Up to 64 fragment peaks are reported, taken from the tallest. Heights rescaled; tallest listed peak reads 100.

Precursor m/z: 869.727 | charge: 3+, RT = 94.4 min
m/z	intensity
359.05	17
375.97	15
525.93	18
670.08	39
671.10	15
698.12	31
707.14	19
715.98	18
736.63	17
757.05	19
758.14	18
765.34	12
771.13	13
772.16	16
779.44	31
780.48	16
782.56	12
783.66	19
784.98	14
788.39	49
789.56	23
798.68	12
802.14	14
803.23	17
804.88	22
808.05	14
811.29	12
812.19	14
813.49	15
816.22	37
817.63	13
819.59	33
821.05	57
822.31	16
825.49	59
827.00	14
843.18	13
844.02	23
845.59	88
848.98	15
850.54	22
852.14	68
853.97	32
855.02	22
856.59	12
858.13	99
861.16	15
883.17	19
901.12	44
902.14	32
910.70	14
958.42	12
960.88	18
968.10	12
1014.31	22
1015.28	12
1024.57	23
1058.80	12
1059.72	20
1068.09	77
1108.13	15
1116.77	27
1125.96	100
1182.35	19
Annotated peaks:
m/z 359.05: y3
m/z 525.93: y4
m/z 670.08: y6
m/z 757.05: y7
m/z 844.02: y8
m/z 901.12: y9
m/z 1014.31: y10
m/z 910.70: y18++
m/z 1024.57: y20++
m/z 1068.09: y21++
m/z 1125.96: y22++
m/z 1182.35: y23++
m/z 715.98: b14++
m/z 853.97: b16++
m/z 883.17: y9-H2O
m/z 771.13: b7-NH3
m/z 788.39: b15-H2O++ or b7
m/z 803.23: y9-H3PO4 or y16++
m/z 671.10: y6 isotope
m/z 1015.28: y10 isotope
Assignment: [+42.0106]-TTLDSNNNTGGVITYIGSSGSS[+79.9663]PSR [0.75]; [+42.0106]-TTLDSNNNTGGVITYIGSSGS[+79.9663]SPSR [0.10]; [+42.0106]-TTLDSNNNTGGVITYIGSS[+79.9663]GSSPSR [0.05]
Organism: Mus musculus

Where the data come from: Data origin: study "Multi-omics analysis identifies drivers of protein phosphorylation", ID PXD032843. Sample organism: Mus musculus. Conditions of this sample: strain: Collaborative Cross strains (mixed in multiplex); material: liver; treatment: fasted 6 hours; extract: Fe-NTA phosphopeptide enrichment; multiplexed samples: male and female mice of 58 Collaborative Cross strains plus pooled reference. Protein cleavage by trypsin. MS/MS fragmentation: CID. Fragment masses are of low resolution, good to about 0.5 m/z.